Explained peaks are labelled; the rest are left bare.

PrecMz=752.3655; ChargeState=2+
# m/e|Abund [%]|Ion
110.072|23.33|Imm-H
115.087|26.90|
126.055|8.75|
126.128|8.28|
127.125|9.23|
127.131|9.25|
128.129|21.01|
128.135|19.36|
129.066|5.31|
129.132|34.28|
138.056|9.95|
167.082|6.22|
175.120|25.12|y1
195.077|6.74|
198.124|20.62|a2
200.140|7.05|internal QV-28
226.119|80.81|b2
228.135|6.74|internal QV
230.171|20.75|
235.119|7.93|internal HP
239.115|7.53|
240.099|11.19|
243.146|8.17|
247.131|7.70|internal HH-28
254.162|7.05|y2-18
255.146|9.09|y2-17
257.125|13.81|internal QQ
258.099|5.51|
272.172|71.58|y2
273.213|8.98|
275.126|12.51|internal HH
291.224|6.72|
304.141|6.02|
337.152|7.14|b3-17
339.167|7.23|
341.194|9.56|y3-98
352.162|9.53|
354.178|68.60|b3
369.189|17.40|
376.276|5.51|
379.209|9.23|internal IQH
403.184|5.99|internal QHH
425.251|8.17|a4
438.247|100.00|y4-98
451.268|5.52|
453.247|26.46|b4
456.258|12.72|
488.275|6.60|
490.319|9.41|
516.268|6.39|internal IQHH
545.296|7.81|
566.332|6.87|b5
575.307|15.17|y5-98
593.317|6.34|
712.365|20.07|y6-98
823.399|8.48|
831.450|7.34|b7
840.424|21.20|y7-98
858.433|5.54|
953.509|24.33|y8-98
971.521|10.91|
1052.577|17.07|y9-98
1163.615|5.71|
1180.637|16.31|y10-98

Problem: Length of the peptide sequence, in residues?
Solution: 12 residues long.

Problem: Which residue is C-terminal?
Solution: Arginine, written R.

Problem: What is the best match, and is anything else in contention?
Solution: PQQVIQHHPS[Phospho]PR, 0.99

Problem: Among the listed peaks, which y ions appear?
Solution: y1 and y2.